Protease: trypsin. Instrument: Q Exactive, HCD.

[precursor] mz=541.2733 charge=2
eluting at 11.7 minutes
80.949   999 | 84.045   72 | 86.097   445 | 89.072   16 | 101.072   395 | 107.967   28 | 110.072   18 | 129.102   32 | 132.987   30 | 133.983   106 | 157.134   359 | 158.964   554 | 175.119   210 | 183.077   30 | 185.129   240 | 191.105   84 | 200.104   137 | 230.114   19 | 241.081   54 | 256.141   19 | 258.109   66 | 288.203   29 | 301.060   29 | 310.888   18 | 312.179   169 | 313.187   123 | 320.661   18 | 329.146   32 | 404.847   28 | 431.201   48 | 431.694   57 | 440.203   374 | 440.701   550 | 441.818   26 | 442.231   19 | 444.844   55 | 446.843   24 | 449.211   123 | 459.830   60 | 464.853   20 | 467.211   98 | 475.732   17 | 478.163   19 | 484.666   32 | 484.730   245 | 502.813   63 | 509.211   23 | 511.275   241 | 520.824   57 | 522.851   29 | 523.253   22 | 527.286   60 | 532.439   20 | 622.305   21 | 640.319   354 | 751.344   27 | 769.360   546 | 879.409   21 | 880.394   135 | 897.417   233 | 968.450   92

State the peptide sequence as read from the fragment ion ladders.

Given a precursor m/z of 541.2733 and a charge of 2+, the neutral mass equals 1080.532 Da.

From a start of water plus a proton (19.018), the y ions read from the C-terminal end:
y1 175.119: +156.101 = R
y2 312.179: +137.060 = H
y4 511.275: +199.096 = a gap that fits A + Q (order open)
y5 640.319: +129.044 = E
y6 769.360: +129.041 = E
y7 897.417: +128.057 = Q
y8 968.450: +71.033 = A
Difference between MH+ and the last y ion: 113.09 = L/I

Stepping through the b ions from the N-terminus, beginning from a proton (1.007):
b2 185.129: +184.122 = a gap that fits A + L/I (order open)
b3 313.187: +128.058 = Q
b4 442.231: +129.044 = E

What the steps support is LAQEE{199.096}HR; they leave the rest open. Read L as L or I.

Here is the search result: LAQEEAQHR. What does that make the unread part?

AQ weighs 199.096, for the gap of 199.096.
The whole peptide comes to 1080.531 Da, against 1080.532 measured.

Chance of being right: 99%
Interpreted peaks: 84.045 is imm(E-H2O), 86.097 is imm(L/I), 101.072 is imm(Q), 110.072 is imm(H), 157.134 is a2, 175.119 is y1, 185.129 is b2, 200.104 is AQ internal, 230.114 is QE-CO internal, 256.141 is y4(2+), 258.109 is QE internal, 312.179 is y2, 313.187 is b3, 320.661 is y5(2+), 329.146 is AQE internal, 440.203 is y7-H2O(2+), 440.701 is y7-NH3(2+), 442.231 is b4, 449.211 is y7(2+), 475.732 is y8-H2O(2+), 484.730 is y8(2+), 511.275 is y4, 622.305 is y5-H2O, 640.319 is y5, 751.344 is y6-H2O, 769.360 is y6, 879.409 is y7-H2O, 880.394 is y7-NH3, 897.417 is y7, 968.450 is y8